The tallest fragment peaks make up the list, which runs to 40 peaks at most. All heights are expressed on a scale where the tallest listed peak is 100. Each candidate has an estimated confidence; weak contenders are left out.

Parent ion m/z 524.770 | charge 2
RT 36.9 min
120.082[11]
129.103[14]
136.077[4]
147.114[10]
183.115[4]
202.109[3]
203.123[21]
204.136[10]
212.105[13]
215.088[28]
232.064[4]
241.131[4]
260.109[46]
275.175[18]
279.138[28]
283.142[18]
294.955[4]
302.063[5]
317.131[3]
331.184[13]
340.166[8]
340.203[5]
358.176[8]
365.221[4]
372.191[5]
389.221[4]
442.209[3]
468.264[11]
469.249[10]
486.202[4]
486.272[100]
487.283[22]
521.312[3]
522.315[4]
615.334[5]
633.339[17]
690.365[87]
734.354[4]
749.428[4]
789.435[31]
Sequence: AGMVGFPNAGK [99%]
Calculated mass: 1047.5172 Da
Cleavages seen: 8 of 10
Taxon: Homo sapiens
Measured neutral mass: 1047.525 Da
Order not shown by the fragments: A1-M3
Ion assignments: 120.082: imm F | 129.103: y1-H2O | 147.114: y1 | 204.136: y2 | 212.105: int(PN) | 260.109: b3 | 275.175: y3 | 283.142: int(PNA) | 340.166: int(PNAG) | 372.191: y4-NH3 | 389.221: y4 | 469.249: y5-NH3 | 486.272: y5 | 633.339: y6 | 690.365: y7 | 789.435: y8

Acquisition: The material is from Homo sapiens. Fragmentation by HCD.